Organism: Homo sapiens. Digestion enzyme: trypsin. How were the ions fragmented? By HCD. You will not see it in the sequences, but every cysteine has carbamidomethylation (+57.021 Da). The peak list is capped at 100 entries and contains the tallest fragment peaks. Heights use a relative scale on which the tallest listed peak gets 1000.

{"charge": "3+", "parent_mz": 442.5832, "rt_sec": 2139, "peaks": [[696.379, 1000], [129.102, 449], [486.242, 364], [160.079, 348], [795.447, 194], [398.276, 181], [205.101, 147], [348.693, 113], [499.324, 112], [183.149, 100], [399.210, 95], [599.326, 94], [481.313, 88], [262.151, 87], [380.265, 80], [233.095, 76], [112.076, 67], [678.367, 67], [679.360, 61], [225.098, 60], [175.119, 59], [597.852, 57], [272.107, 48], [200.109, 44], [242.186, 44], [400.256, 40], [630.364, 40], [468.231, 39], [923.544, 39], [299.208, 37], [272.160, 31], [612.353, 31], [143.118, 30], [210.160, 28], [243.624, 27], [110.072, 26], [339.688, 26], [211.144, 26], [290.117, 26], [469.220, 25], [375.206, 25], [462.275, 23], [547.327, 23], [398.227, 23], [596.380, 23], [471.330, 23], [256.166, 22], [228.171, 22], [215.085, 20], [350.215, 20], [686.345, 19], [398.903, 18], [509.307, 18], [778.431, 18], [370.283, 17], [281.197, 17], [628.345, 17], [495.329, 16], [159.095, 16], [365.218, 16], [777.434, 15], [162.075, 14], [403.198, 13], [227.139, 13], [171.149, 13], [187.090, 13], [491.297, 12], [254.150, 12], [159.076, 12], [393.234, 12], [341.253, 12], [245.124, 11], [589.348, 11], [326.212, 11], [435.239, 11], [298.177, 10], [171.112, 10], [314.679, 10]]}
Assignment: MTGLKVPLSHSR
Confidence: 99%
Calculated mass: 1324.7285 Da
Precursor error: -0.6 ppm
Matched intensity: 69%
Source protein: Cathepsin K (CTSK, P43235)
Position in protein: 90-101
Organism: Homo sapiens
Precursor neutral mass: 1324.728 Da
Annotated peaks:
175.119	y1
262.151	y2
399.210	y3
200.109	y3²⁺
486.242	y4
243.624	y4²⁺
599.326	y5
696.379	y6
348.693	y6²⁺
795.447	y7
398.227	y7²⁺
923.544	y8
462.275	y8²⁺
547.327	y10²⁺
365.218	y10³⁺
597.852	y11²⁺
398.903	y11³⁺
233.095	b2
290.117	b3
403.198	b4
630.364	b6
245.124	y2-NH3
468.231	y4-H2O
469.220	y4-NH3
678.367	y6-H2O
339.688	y6-H2O²⁺
777.434	y7-H2O
215.085	b2-H2O
272.107	b3-H2O
612.353	b6-H2O
205.101	a2
375.206	a4
143.118	internal GL-CO
159.076	internal TG
171.112	internal GL
183.149	internal PL-CO
211.144	internal PL
225.098	internal SH
228.171	internal KV
242.186	internal LK
254.150	internal TGL-H2O
272.160	internal TGL
298.177	internal PLS
299.208	internal GLK
341.253	internal LKV
398.276	internal GLKV
400.256	internal TGLK
110.072	imm. H